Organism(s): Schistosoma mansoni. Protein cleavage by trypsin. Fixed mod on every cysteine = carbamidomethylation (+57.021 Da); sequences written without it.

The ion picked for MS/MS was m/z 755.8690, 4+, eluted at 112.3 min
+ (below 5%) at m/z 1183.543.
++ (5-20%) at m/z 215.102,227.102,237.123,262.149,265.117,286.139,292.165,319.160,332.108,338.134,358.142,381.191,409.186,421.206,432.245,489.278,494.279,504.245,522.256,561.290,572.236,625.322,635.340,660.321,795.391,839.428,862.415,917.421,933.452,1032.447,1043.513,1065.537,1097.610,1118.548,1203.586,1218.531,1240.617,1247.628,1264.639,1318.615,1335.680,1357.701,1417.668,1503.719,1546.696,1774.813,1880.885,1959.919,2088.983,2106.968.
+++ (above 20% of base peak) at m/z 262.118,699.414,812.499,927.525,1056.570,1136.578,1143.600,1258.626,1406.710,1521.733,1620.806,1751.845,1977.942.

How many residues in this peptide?
The peptide is 27 residues long.

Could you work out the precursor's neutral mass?
Neutral mass = 4 × (m/z − 1.00728) = 3019.447 Da.

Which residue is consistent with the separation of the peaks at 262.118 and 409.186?
The gap amounts to 147.068; the matching residue is phenylalanine (F) at residue mass 147.068.

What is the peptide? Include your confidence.
GFGFITYKEPEMVDAAQANRPHEIDGK
Confidence: firm

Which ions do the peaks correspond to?
internal VD 215.102, internal EP 227.102, internal TY-CO 237.123, b3 262.118, internal TY 265.117, internal VDA 286.139, internal YK 292.165, y3 319.160, internal PEM 358.142, a4 381.191, b4 409.186, internal YKE 421.206, y4 432.245, internal TYKE 522.256, y5 561.290, internal PEMVD 572.236, y7 795.391, b9 1043.513, y9 1065.537, y10 1136.578, y11 1264.639, y12 1335.680, y13 1406.710, y14-H2O 1503.719, y14 1521.733, y15 1620.806, y16 1751.845, y17 1880.885, y18-H2O 1959.919, y18 1977.942, y19-H2O 2088.983, y19 2106.968

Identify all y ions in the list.
y3, y4, y5, y7, y9, y10, y11, y12, y13, y14, y15, y16, y17, y18 and y19.

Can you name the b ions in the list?
b3, b4 and b9.

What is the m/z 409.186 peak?
For m/z 409.186, the assignment is b4: the first 4 residues (GFGF), charge 1+.